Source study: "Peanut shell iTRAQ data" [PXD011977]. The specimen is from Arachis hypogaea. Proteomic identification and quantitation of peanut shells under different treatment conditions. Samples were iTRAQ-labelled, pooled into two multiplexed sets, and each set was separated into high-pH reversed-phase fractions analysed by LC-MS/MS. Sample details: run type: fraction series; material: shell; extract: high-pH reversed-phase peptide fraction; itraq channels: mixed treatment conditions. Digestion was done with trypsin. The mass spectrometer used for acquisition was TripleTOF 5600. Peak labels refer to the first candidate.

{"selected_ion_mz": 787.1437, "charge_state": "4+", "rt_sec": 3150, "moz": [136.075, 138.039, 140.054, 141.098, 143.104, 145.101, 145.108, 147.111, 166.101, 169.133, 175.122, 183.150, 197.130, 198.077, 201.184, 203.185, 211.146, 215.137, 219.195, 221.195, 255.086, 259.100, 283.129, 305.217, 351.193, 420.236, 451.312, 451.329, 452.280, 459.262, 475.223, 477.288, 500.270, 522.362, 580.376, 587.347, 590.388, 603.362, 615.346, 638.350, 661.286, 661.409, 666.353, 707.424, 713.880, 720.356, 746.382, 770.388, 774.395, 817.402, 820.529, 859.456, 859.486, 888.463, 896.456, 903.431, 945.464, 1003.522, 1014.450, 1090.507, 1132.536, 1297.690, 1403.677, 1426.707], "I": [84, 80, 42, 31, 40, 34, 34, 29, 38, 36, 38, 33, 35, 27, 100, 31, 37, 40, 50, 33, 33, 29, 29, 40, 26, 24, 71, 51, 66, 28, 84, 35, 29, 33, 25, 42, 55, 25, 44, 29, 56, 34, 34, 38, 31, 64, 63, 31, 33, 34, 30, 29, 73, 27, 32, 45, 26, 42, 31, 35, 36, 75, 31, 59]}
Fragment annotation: y1 at 175.122, y4 at 475.223, y6 at 661.286, y8 at 903.431, y10 at 1132.536, y13²⁺ at 720.356, b1 at 452.280, b2 at 615.346, b3 at 746.382, b5 at 888.463, b7 at 1090.507, y9-NH3 at 1014.450, a2 at 587.347, imm. Y at 136.075
First choice: (itraq8)-FYMAADSYSGIPVPPITQEIADGNER (0.90)
Modified residues: an iTRAQ 8-plex tag on the N-terminus; Chemical formula: C133[13C]7H213N34[15N]O45S; Theoretical neutral mass: 3144.5381 Da; Precursor mass error: +2.4 ppm; Matched intensity: 27%; Bond coverage: 11 of 25; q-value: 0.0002